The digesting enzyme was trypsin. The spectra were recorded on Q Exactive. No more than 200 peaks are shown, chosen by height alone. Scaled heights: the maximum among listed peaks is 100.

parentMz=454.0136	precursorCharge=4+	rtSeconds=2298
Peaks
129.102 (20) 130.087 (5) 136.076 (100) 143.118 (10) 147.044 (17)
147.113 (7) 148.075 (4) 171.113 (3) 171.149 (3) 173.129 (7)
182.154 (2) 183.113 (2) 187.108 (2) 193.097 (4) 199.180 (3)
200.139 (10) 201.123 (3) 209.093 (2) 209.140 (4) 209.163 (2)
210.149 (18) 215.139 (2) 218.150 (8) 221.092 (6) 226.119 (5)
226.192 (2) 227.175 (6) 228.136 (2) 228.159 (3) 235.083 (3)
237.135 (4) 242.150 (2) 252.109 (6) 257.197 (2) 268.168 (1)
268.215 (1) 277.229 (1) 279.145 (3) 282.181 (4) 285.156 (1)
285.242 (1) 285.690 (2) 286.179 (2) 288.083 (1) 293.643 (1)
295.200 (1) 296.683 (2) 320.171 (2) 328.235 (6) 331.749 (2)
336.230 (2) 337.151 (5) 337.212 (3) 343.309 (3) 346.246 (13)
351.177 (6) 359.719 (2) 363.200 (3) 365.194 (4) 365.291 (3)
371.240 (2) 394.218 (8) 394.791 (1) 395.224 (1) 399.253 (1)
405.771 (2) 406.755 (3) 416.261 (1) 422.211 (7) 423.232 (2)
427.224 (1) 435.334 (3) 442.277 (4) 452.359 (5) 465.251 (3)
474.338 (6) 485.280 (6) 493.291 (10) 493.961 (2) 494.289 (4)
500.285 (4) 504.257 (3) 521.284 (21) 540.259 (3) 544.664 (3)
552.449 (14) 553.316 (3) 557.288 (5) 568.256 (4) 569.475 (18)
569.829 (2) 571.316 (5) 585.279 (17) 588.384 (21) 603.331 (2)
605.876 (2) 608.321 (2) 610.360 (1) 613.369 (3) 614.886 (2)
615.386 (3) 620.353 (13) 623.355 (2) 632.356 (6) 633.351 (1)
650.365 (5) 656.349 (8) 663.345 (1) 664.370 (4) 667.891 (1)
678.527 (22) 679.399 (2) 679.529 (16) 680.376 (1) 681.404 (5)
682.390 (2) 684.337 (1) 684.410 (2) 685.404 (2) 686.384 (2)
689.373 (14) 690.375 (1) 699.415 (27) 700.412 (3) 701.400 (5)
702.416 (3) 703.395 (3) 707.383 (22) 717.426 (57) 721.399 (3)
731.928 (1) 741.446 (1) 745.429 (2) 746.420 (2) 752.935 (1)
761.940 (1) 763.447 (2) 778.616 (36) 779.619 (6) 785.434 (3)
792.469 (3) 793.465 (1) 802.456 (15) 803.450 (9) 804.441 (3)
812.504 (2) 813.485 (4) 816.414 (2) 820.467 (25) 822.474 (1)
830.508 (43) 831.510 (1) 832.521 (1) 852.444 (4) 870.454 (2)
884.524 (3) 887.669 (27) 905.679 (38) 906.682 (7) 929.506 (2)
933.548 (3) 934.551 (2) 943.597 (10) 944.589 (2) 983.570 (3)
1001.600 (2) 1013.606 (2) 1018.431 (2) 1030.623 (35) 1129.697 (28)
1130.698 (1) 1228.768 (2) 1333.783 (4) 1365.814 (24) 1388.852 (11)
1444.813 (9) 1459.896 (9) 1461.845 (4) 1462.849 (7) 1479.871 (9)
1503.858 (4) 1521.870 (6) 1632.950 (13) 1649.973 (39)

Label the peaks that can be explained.
147.113: y(1) +K
218.150: y(2) +A
346.246: y(3) +K
474.338: y(4) +K
588.384: y(5) +N
717.426: y(6) +E
830.508: y(7) +I
943.597: y(8) +L
1030.623: y(9) +S
1129.697: y(10) +V
1228.768: y(11) +V
614.886: y(11)(2+)
1365.814: y(12) +H
1479.871: y(13) +N
493.961: y(13)(3+)
1649.973: y(15) +GL
221.092: b(2) +YG
585.279: b(5) +LNH
870.454: b(8) +VVS
129.102: y(1)-H2O
130.087: y(1)-NH3
200.139: y(2)-H2O
201.123: y(2)-NH3
328.235: y(3)-H2O
286.179: y(5)-NH3(2+)
699.415: y(6)-H2O
812.504: y(7)-H2O
813.485: y(7)-NH3
406.755: y(7)-H2O(2+)
1013.606: y(9)-NH3
605.876: y(11)-H2O(2+)
1461.845: y(13)-H2O
1462.849: y(13)-NH3
731.928: y(13)-NH3(2+)
1632.950: y(15)-NH3
568.256: b(5)-NH3
852.444: b(8)-H2O
193.097: a(2)
557.288: a(5)
143.118: internal GL-CO
171.113: internal GL
187.108: internal VS
199.180: internal LI-CO
209.140: internal HV-CO
227.175: internal LI
228.136: internal LN
237.135: internal HV
252.109: internal NH
257.197: internal KK
285.156: internal GLN
351.177: internal NHV
365.194: internal LNH
371.240: internal NKK
442.277: internal NKKA
500.285: internal ENKK
136.076: imm Y
700.412: y(6)-H2O 13C
831.510: y(7) 13C
1130.698: y(10) 13C

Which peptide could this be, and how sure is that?
1. YGLNHVVSLIENKKAK [almost certain, 99%]